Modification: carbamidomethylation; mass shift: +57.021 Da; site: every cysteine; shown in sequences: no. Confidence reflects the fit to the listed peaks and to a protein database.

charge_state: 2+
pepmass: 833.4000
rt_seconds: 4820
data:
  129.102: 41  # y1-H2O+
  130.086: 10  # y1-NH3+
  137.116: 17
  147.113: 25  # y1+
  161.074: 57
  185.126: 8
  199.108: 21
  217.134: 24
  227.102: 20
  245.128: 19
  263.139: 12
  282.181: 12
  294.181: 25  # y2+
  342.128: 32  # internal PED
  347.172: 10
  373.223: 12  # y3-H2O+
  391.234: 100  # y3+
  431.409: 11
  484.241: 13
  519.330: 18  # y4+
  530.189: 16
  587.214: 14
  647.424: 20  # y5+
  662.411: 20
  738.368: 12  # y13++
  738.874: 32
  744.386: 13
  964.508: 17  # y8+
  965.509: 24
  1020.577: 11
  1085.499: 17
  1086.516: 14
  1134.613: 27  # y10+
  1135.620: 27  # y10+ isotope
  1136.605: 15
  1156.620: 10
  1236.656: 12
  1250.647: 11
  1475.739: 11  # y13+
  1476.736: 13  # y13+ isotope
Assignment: (+43.01)-M(+15.99)PEDGLSDDKKPFK - 90%
Modifications: carbamylation on the N-terminus and oxidation on M1; Formula: C71H112N18O26S; Precursor error: +8.3 ppm; Share of listed intensity explained: 47%; Cleavages seen: 8 of 13; Measured neutral mass: 1664.785 Da

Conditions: Derived from Homo sapiens. Experimental condition: material: eutopic endometrial stromal cells; method: SILAC spike-in standard, Q Exactive LC-MS/MS. Proteolysis: trypsin. Tandem mass spectra were obtained by HCD.